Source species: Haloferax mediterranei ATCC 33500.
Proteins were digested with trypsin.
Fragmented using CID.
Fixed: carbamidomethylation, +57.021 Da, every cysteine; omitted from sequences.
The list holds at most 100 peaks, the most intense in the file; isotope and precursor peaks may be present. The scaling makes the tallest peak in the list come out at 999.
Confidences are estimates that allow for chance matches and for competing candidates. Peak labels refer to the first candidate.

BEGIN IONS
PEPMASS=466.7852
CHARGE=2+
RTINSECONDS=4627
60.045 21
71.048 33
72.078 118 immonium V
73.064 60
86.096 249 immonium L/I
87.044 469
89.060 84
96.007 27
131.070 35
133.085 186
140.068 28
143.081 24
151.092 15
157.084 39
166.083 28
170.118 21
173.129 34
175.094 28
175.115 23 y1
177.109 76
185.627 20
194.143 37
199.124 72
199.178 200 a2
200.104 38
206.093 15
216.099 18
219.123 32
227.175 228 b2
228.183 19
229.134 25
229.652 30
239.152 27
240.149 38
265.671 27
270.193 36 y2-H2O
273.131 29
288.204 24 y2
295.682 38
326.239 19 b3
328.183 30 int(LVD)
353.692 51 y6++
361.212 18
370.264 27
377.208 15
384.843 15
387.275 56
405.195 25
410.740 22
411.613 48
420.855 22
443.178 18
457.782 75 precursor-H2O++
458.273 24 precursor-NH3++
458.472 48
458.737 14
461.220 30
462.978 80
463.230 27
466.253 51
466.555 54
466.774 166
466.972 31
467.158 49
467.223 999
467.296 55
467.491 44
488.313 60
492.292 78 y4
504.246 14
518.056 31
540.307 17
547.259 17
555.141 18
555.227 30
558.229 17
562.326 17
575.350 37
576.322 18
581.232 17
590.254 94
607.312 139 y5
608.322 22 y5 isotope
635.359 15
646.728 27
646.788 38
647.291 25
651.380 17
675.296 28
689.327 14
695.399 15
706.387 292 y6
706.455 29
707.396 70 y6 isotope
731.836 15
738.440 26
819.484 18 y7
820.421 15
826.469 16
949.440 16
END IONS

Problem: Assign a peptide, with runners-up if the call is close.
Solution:
1) LLVDGFLR | 0.90